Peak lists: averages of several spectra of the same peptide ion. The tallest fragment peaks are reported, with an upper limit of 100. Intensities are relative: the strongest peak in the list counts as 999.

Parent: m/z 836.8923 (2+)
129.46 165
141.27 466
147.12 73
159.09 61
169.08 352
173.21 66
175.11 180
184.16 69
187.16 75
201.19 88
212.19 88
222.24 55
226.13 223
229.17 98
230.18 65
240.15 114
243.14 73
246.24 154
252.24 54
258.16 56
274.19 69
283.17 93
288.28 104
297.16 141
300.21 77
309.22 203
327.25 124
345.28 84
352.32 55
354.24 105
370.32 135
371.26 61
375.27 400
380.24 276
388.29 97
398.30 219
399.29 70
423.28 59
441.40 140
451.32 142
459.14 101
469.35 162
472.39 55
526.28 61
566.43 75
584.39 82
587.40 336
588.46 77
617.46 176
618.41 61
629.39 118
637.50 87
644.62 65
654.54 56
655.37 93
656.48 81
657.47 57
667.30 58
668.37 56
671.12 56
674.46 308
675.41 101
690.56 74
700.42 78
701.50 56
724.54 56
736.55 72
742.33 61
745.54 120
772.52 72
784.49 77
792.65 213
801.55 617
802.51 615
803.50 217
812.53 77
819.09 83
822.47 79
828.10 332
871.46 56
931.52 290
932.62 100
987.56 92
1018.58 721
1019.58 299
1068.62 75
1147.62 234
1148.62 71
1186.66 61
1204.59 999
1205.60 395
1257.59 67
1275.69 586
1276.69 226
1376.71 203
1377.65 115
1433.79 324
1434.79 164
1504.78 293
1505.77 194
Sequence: APAGTAGESEGASPDSLR (99%)
Modifications: none
Molecular formula: C67H109N21O29
Theoretical neutral mass: 1671.7700 Da
Cleavages seen: 16 of 17
Order taken from the database: P14-D15
Assignments:
1204.59  y12
1018.58  y10
801.55  y17++
802.51  y8
1275.69  y13
141.27  a2
375.27  y3
1205.60  y12 isotope
169.08  b2
587.40  y5
828.10  prec-H2O++
1433.79  y15
674.46  y6
1019.58  y10 isotope
1504.78  y16
931.52  y9
380.24  b5-H2O
1147.62  y11
1276.69  y13 isotope
398.30  b5
803.50  y8 isotope
792.65  y17-H2O++
1376.71  y14
1505.77  y16 isotope
175.11  y1
1434.79  y15 isotope
469.35  b6
451.32  b6-H2O
297.16  b4
441.40  a6
370.32  a5
745.54  y7
629.39  y13-H2O++
1377.65  y14 isotope
240.15  b3
288.28  y2
675.41  y6 isotope
932.62  y9 isotope
655.37  b8
212.19  a3
637.50  b8-H2O
588.46  y5 isotope
784.49  y8-H2O
1068.62  b13-H2O
1148.62  y11 isotope
399.29  b5 isotope
1257.59  y13-H2O
1186.66  y12-H2O
526.28  b7
742.33  b9
871.46  b10
724.54  b9-H2O
222.24  b3-H2O
472.39  y4-H2O

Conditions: Sample source (organism): Zea mays. Fragmentation method: HCD. Fragment masses are of low resolution, good to about 0.5 m/z.